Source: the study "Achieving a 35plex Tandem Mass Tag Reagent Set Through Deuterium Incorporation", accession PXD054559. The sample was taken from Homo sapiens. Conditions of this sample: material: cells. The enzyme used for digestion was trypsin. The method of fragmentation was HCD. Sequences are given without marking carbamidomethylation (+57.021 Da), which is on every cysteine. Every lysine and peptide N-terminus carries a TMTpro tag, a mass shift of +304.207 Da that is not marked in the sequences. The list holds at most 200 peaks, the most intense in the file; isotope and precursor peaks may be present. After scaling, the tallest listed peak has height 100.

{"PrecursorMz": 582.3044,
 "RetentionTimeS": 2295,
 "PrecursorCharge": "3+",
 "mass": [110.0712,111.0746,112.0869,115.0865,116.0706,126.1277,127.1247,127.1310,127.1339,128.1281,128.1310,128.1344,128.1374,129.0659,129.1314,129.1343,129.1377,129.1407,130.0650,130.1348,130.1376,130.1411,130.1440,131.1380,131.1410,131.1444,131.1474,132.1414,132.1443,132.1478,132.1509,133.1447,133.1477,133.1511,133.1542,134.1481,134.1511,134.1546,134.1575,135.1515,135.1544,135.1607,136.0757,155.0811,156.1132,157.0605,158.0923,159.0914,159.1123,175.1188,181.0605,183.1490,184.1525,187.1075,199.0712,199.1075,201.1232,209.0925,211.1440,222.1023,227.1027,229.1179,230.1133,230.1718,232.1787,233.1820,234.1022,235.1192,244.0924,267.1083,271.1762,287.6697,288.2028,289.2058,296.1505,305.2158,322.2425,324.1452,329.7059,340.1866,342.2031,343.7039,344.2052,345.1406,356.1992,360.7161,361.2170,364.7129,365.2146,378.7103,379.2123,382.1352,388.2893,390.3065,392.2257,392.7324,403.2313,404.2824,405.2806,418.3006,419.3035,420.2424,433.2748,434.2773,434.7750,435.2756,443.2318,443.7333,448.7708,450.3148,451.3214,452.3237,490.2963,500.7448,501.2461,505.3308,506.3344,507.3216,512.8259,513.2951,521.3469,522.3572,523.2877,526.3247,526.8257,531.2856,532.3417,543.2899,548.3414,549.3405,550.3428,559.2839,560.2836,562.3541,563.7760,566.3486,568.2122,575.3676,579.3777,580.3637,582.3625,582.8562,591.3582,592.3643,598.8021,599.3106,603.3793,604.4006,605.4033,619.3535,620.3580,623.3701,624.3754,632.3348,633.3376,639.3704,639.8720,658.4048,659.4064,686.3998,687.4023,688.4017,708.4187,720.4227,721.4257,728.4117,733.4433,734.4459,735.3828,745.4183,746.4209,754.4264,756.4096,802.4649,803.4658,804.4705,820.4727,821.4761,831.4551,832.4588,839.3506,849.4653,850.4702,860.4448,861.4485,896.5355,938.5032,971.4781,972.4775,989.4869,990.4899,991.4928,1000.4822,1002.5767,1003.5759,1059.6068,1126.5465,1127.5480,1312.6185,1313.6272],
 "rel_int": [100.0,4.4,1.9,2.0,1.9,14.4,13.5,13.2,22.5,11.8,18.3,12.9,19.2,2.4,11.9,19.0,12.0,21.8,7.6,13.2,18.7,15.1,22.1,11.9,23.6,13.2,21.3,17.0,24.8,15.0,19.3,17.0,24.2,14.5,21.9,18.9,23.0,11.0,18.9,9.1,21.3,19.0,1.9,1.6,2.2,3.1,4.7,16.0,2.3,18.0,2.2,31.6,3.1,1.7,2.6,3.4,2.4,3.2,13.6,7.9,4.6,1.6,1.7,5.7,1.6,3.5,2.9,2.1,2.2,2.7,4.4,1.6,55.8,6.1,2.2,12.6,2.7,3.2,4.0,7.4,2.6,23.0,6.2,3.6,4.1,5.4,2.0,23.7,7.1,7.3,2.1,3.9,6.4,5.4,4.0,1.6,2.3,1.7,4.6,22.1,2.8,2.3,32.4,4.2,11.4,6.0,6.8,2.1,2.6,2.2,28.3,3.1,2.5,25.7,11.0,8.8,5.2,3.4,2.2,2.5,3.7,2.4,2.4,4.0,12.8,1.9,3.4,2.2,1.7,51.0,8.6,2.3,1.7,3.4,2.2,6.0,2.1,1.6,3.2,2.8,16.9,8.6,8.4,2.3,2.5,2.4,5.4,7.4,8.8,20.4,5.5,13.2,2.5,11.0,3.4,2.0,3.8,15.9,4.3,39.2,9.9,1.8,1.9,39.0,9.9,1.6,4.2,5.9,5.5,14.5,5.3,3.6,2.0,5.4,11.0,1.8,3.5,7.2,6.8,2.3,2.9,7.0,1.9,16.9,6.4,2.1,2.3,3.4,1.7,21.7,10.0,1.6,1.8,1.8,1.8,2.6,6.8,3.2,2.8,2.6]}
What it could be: {"QWHEDITQDLR": "99%"}
Modified residues: only the fixed ones
Formula: C70[13C]7H118N20[15N]2O24
Intensity explained: 60%
Bonds covered: 10 of 10
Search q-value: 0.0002
Stretches of unproven order: none
Peak labels:
| m/z | ion |
|---|---|
| 110.0712 | imm H |
| 288.2028 | y2+ |
| 433.2748 | b1+ |
| 500.7448 | b5++ |
| 132.1443 | tag reporter |
| 133.1477 | tag reporter |
| 131.1410 | tag reporter |
| 134.1511 | tag reporter |
| 127.1339 | tag reporter |
| 130.1440 | tag reporter |
| 133.1542 | tag reporter |
| 129.1407 | tag reporter |
| 989.4869 | y8+ |
| 131.1474 | tag reporter |
| 135.1544 | tag reporter |
| 619.3535 | b2+ |
| 132.1509 | tag reporter |
| 128.1374 | tag reporter |
| 129.1343 | tag reporter |
| 135.1607 | tag reporter |
| 134.1575 | tag reporter |
| 134.1481 | tag reporter |
| 130.1376 | tag reporter |
| 128.1310 | tag reporter |
| 175.1188 | y1+ |
| 132.1414 | tag reporter |
| 133.1447 | tag reporter |
| 860.4448 | y7+ |
| 159.0914 | imm W |
| 130.1411 | tag reporter |
| 132.1478 | tag reporter |
| 133.1511 | tag reporter |
| 745.4183 | y6+ |
| 126.1277 | tag reporter |
| 127.1247 | tag reporter |
| 127.1310 | tag reporter |
| 131.1444 | tag reporter |
| 130.1348 | tag reporter |
| 128.1344 | tag reporter |
| 305.2158 | tag ion |
| 129.1377 | tag reporter |
| 129.1314 | tag reporter |
| 131.1380 | tag reporter |
| 128.1281 | tag reporter |
| 501.2461 | b5++ M+1 |
| 632.3348 | y5+ |
| 134.1546 | tag reporter |
| 990.4899 | y8+ M+1 |
| 135.1515 | tag reporter |
| 591.3582 | a2+ |
| 378.7103 | b3++ |
| 443.2318 | b4++ |
| 1126.5465 | y9+ |
| 861.4485 | y7+ M+1 |
| 289.2058 | y2+ M+1 |
| 620.3580 | b2+ M+1 |
| 746.4209 | y6+ M+1 |
| 158.0923 | y1-NH3+ |
| 405.2806 | a1+ |
| 111.0746 | imm H M+1 |
| 271.1762 | y2-NH3+ |
| 434.2773 | b1+ M+1 |
| 382.1352 | int HED |
| 345.1406 | int TQD |
| 633.3376 | y5+ M+1 |
| 971.4781 | y8-H2O+ |
| 1127.5480 | y9+ M+1 |
| 1312.6185 | y10+ |
| 1313.6272 | y10+ M+1 |
| 598.8021 | b7-H2O++ |
| 403.2313 | y3+ |
| 592.3643 | a2+ M+1 |
| 563.7760 | y9++ |
| 379.2123 | b3++ M+1 |
| 568.2122 | int WHED |
| 443.7333 | b4++ M+1 |
| 756.4096 | b3+ |
| 112.0869 | imm R-NH3 |
| 531.2856 | y4+ |
| 1000.4822 | b5+ |
| 972.4775 | y8-H2O+ M+1 |
| 991.4928 | y8+ M+2 |
| 728.4117 | a3+ |
Apparently also in the isolation window: LMHPIEPGDK (3+, m/z 582.34): y1+ 451.3214, b2+ 549.3405, y2+ 566.3486, y3+ 623.3701, b3+ 686.3998, y4+ 720.4227, y5+ 849.4653, b5+ 896.5355, y7+ 1059.6068